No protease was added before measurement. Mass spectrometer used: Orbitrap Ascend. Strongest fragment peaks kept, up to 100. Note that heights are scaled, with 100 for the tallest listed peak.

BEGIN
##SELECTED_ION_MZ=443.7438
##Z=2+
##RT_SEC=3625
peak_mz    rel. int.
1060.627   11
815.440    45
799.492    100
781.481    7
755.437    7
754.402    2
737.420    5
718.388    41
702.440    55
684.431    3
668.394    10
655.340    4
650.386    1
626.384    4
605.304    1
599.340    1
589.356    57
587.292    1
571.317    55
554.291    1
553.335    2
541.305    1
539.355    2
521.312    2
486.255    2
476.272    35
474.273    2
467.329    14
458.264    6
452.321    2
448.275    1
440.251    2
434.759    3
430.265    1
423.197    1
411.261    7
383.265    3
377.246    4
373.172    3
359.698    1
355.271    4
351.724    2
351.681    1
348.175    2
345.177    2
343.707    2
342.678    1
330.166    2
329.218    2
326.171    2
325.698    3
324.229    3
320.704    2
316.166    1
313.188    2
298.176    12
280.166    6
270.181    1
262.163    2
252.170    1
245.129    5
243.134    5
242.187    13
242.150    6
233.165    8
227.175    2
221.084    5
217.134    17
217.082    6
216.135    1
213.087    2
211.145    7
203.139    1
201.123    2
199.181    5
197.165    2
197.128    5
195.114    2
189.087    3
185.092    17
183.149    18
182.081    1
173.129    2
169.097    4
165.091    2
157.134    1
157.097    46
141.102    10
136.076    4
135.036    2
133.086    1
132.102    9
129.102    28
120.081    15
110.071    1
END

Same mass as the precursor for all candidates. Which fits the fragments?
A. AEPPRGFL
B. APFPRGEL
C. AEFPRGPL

B. How many b and y ions match? 4 for A, 8 for B and 3 for C.

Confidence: 0.98
Marked peaks:
120.081,immonium F
132.102,y1
141.102,a2
169.097,b2
243.134,y2-H2O
316.166,b3
359.698,y6^2
474.273,y4
554.291,y5-NH3
571.317,y5
718.388,y6
815.440,y7